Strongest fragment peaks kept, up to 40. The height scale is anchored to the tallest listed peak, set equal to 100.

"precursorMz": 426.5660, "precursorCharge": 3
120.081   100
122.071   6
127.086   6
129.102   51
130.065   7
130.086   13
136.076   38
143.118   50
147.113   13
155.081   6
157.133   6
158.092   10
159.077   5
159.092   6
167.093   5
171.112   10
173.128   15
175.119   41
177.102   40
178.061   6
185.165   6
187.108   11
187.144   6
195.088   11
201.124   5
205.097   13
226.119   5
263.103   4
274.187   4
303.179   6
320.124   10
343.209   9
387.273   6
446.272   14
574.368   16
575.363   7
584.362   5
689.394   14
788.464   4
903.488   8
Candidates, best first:
1. AVGFDVDKSAIR (confidence 99%)
PTMs: none
Theoretical neutral mass: 1276.6776 Da
Mass error: -1.1 ppm
Explained intensity: 57%
Bond coverage: 7 of 11
Measured neutral mass: 1276.676 Da
Order not fixed by the main ion series: A1-V2, G3-F4, S9-I11
Ions assigned:
- 120.081: immonium F
- 143.118: a2
- 158.092: y1-17
- 159.077: SA internal
- 171.112: b2
- 175.119: y1
- 177.102: GF-28 internal
- 205.097: GF internal
- 263.103: FD internal
- 320.124: GFD internal
- 446.272: y4
- 574.368: y5
- 689.394: y6
- 788.464: y7
- 903.488: y8

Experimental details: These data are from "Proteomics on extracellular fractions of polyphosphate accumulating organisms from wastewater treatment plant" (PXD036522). The sample: organism: polyphosphate accumulating organism enrichment (Ca. Accumulibacter, Dechloromonas); material: extracellular polymeric substances of enrichment biomass; treatment: 13C-acetate labelling; medium: mineral medium with acetate and yeast extract; setting: anaerobic-aerobic sequencing batch reactor, end of aerobic phase; extract: alkaline EPS extraction (0.1 M NaOH, 80 °C). Protease for the digest: trypsin. The instrument was Q Exactive, and the fragmentation method was HCD.